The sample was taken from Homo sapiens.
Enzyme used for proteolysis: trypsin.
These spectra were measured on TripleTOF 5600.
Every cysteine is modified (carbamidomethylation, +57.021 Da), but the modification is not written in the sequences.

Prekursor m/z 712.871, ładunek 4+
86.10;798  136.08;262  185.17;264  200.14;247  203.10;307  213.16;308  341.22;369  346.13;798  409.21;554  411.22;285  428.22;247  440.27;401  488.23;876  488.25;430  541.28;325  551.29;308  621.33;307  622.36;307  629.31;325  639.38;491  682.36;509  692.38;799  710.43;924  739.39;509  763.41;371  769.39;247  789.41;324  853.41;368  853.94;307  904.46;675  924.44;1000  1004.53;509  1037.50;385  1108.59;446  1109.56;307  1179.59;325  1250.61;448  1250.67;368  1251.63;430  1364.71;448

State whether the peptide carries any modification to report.
No, none.

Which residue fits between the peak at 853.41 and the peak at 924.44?
The observed gap, 71.03, agrees with the residue mass of alanine (A), 71.04.

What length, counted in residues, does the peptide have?
It contains 27 residues.

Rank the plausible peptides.
IVQVAQAMSLTEDVLAAALADHLPEDK
Est. probability: 99%

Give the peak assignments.
Imm-L/I 86.10 | a2 185.17 | b2 213.16 | b3 341.22 | y4 488.23 | b6-NH3 622.36 | b6 639.38 | y13++ 682.36 | b7 710.43 | y15++ 789.41 | y7 853.41 | y16++ 853.94 | y17++ 904.46 | y8 924.44 | y19++ 1004.53 | y11 1179.59

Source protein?
GPI-anchor transamidase component PIGS (PIGS, Q96S52), residues 186 to 212.

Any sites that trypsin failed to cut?
Zero.